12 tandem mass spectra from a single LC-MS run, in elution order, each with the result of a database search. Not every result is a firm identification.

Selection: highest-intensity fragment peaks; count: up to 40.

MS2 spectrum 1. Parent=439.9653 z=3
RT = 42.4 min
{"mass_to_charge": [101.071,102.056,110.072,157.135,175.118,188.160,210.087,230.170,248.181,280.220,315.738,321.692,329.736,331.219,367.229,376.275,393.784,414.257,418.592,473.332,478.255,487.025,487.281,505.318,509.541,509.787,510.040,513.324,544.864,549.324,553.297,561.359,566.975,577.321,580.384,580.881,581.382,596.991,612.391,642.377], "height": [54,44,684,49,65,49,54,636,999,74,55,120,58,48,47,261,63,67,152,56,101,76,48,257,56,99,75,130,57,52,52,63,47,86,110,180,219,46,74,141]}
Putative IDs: {"[+229.1629]-K[+229.1629]AVGAGK[+229.1629]": "90%"}
Fragment assignments: y1 at 376.275, y4 at 561.359, b2^2 at 329.736, cleaved tag at 230.170

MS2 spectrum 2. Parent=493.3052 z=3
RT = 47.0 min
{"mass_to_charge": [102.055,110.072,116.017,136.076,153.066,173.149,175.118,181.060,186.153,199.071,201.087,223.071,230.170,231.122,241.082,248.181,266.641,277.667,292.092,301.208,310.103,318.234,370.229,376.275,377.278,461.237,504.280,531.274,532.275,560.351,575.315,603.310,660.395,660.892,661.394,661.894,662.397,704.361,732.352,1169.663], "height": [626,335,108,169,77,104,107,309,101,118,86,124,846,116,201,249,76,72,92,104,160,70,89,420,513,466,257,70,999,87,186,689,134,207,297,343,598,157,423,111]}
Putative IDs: {"[+229.1629]-EK[+229.1629]TGPMK[+229.1629]": "90%"}
Fragment assignments: y1 at 376.275, y4 at 661.394, y6^2 at 560.351, Imm-E at 102.055, cleaved tag at 230.170

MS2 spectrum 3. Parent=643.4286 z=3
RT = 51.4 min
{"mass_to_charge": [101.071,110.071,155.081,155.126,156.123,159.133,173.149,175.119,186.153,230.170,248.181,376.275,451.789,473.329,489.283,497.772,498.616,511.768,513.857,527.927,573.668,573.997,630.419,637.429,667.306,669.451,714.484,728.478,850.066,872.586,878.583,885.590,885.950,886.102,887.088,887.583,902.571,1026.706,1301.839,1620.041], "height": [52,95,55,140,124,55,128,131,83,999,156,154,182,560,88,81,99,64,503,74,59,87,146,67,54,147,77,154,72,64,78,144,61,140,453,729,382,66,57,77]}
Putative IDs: {"[+229.1629]-TK[+229.1629]VDK[+229.1629]PVPK[+229.1629]": "99%"}
Fragment assignments: y1 at 376.275, y2 at 473.329, y4 at 669.451, y5 at 1026.706, y5^2 at 513.857, b4 at 902.571, b4^2 at 451.789, b5^2 at 630.419, b7^2 at 728.478, prec-H2O^3 at 637.429, cleaved tag at 230.170

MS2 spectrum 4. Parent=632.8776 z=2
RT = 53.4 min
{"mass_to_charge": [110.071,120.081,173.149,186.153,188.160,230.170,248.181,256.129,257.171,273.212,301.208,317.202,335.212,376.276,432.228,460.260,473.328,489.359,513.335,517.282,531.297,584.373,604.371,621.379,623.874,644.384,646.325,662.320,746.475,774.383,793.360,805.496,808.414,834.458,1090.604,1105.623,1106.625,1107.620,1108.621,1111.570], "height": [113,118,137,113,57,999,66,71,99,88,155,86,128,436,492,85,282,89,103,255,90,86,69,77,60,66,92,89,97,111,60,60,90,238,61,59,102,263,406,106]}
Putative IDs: {"[+229.1629]-TEALSSAK[+229.1629]": "90%"}
Fragment assignments: y1 at 376.276, y4 at 621.379, y6 at 805.496, b2 at 460.260, b3 at 531.297, b4 at 644.384, prec-H2O^2 at 623.874, cleaved tag at 230.170

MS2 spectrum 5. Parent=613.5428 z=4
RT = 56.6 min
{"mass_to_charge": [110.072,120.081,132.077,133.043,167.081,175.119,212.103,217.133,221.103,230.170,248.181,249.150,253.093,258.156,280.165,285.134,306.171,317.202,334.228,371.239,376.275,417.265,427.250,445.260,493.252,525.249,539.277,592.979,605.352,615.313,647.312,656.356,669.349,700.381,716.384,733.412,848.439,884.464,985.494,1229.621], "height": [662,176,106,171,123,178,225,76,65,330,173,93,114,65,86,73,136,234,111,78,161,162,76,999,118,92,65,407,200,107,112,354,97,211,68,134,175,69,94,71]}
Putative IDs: {"[+229.1629]-SQPNLDNC[+57.0215]PFHDQPHLM[+15.9949]R": "90%"}
Fragment assignments: y1 at 175.119, y5 at 669.349, y8^2 at 525.249, y10^2 at 647.312, b1 at 317.202, b2 at 445.260, b4 at 656.356, b6 at 884.464, y2-CH4SO at 258.156, y3-CH4SO at 371.239, y5-CH4SO at 605.352, y6-CH4SO at 733.412, y7-CH4SO at 848.439, y8-CH4SO at 985.494, y8-CH4SO^2 at 493.252, y10-CH4SO at 1229.621, y10-CH4SO^2 at 615.313, b2-H2O at 427.250, a2 at 417.265, int(PN) at 212.103, int(HD) at 253.093, int(FH) at 285.134, Imm-H at 110.072, Imm-F at 120.081, Imm-C(cam) at 133.043, cleaved tag at 230.170

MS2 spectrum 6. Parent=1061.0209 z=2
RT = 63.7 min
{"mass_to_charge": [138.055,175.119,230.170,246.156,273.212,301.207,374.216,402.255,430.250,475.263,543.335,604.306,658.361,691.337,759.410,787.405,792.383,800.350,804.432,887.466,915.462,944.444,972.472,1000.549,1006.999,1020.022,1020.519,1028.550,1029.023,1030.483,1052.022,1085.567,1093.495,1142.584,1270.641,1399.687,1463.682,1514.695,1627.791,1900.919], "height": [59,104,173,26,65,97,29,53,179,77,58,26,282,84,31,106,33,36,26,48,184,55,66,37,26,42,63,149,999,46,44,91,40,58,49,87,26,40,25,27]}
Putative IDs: {"[+229.1629]-AELDEQLGPM[+15.9949]TSETQAR": "99%"}
Fragment assignments: y1 at 175.119, y2 at 246.156, y3 at 374.216, y4 at 475.263, y5 at 604.306, y6 at 691.337, y7 at 792.383, y10 at 1093.495, y13 at 1463.682, b1 at 301.207, b2 at 430.250, b3 at 543.335, b4 at 658.361, b5 at 787.405, b6 at 915.462, b7 at 1028.550, b8 at 1085.567, y9-CH4SO at 972.472, y11-CH4SO at 1142.584, y12-CH4SO at 1270.641, y13-CH4SO at 1399.687, y15-CH4SO at 1627.791, a1 at 273.212, a2 at 402.255, a5 at 759.410, a6 at 887.466, a7 at 1000.549, prec-CH4SO^2 at 1029.023, prec-H2O^2 at 1052.022, cleaved tag at 230.170

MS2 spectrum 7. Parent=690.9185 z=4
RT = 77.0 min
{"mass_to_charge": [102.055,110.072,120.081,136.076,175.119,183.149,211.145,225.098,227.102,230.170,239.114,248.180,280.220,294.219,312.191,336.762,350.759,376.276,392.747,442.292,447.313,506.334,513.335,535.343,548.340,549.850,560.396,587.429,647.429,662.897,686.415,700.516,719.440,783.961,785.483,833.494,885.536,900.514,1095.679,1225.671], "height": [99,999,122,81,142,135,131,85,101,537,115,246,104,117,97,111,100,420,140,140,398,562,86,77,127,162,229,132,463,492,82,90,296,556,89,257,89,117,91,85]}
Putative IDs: {"[+229.1629]-K[+229.1629]IPVDSPELEVPLTHSIAK[+229.1629]": "99%"}
Fragment assignments: y1 at 376.276, y2 at 447.313, y3 at 560.396, y4 at 647.429, y5^2 at 392.747, y6 at 885.536, y8 at 1095.679, y8^2 at 548.340, b1 at 587.429, b1^2 at 294.219, b2 at 700.516, b2^2 at 350.759, b5^2 at 506.334, b6^2 at 549.850, b8^2 at 662.897, b9^2 at 719.440, b10^2 at 783.961, b11^2 at 833.494, prec-H2O^4 at 686.415, int(IP-CO) at 183.149, int(IP) at 211.145, int(HS) at 225.098, int(PE) at 227.102, int(TH) at 239.114, int(PLT) at 312.191, Imm-E at 102.055, Imm-H at 110.072, cleaved tag at 230.170

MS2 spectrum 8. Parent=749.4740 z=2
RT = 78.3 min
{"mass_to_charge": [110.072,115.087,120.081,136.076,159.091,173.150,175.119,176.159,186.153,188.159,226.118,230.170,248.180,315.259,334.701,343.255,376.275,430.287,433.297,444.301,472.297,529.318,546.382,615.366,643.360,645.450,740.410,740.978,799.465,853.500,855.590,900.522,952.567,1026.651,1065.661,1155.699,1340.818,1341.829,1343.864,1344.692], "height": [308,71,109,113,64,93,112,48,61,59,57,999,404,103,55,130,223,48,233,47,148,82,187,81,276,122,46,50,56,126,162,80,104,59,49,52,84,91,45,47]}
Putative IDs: {"[+229.1629]-LEGNPIVLGK[+229.1629]": "99%"}
Fragment assignments: y1 at 376.275, y2 at 433.297, y3 at 546.382, y4 at 645.450, y6 at 855.590, y8 at 1026.651, y9 at 1155.699, b1 at 343.255, b2 at 472.297, b3 at 529.318, b4 at 643.360, b5 at 740.410, b6 at 853.500, b7 at 952.567, a1 at 315.259, a2 at 444.301, a4 at 615.366, cleaved tag at 230.170

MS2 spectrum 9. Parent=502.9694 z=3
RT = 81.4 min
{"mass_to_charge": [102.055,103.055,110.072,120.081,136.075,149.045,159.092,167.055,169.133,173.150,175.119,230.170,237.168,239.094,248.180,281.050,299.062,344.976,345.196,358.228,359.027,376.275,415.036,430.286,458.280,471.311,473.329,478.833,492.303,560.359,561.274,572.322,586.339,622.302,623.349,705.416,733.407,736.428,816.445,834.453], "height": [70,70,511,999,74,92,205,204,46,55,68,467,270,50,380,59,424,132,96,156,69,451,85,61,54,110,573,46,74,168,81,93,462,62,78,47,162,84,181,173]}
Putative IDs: {"[+229.1629]-QLDFTLSPK[+229.1629]": "99%"}
Fragment assignments: y1 at 376.275, y2 at 473.329, y2^2 at 237.168, y3 at 560.359, b1 at 358.228, b2 at 471.311, b3 at 586.339, b4 at 733.407, b5 at 834.453, b5-H2O at 816.445, a4 at 705.416, Imm-F at 120.081, cleaved tag at 230.170

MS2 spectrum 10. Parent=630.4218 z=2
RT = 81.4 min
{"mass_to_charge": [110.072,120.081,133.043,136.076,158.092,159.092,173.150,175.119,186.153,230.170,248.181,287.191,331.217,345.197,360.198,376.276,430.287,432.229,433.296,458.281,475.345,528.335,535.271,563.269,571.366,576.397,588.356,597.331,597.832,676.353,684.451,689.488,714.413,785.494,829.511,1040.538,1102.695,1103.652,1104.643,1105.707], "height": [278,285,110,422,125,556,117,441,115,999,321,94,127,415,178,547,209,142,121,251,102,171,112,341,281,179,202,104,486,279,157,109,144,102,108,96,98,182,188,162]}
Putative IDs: {"[+229.1629]-DLLLTVK[+229.1629]": "99%"}
Fragment assignments: y1 at 376.276, y2 at 475.345, y3 at 576.397, b1 at 345.197, b2 at 458.281, b3 at 571.366, b4 at 684.451, b5 at 785.494, a2 at 430.287, cleaved tag at 230.170

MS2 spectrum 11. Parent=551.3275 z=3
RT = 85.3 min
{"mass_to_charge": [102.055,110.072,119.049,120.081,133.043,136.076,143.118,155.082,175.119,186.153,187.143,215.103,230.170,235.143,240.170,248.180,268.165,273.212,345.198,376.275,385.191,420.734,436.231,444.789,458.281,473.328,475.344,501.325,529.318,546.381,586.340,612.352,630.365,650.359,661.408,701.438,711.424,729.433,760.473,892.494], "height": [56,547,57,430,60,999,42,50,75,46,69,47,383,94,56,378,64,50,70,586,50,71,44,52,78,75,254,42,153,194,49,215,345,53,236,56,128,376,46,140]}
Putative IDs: {"[+229.1629]-DLATVYVDAVK[+229.1629]": "99%"}
Fragment assignments: y1 at 376.275, y2 at 475.344, y3 at 546.381, y4 at 661.408, y5 at 760.473, b1 at 345.198, b2 at 458.281, b3 at 529.318, b4 at 630.365, b5 at 729.433, b6 at 892.494, b4-H2O at 612.352, b5-H2O at 711.424, a3 at 501.325, a5 at 701.438, int(VD) at 215.103, Imm-Y at 136.076, cleaved tag at 230.170

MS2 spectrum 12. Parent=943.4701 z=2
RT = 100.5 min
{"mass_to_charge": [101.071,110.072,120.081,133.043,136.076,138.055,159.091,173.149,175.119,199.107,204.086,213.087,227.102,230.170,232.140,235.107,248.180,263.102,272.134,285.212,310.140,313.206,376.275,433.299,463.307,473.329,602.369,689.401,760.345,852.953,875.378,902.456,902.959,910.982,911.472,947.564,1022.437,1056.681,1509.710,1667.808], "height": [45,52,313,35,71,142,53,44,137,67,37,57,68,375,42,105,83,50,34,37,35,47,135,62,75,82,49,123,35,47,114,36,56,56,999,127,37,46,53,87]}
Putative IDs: {"[+229.1629]-M[+15.9949]SC[+57.0215]AEDFLSVVLNR": "60%"}
Fragment assignments: y1 at 175.119, y8 at 947.564, y13 at 1509.710, y2-NH3 at 272.134, b5-CH4SO at 760.345, b6-CH4SO at 875.378, prec-CH4SO^2 at 911.472, Imm-F at 120.081, Imm-C(cam) at 133.043, cleaved tag at 230.170

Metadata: Species: Canis lupus familiaris. Sample conditions: material: cerebrospinal fluid; multiplexed groups: intervertebral disc herniation and healthy control, with pooled internal standard. Digestion was done with trypsin. MS instrument: Q Exactive Plus.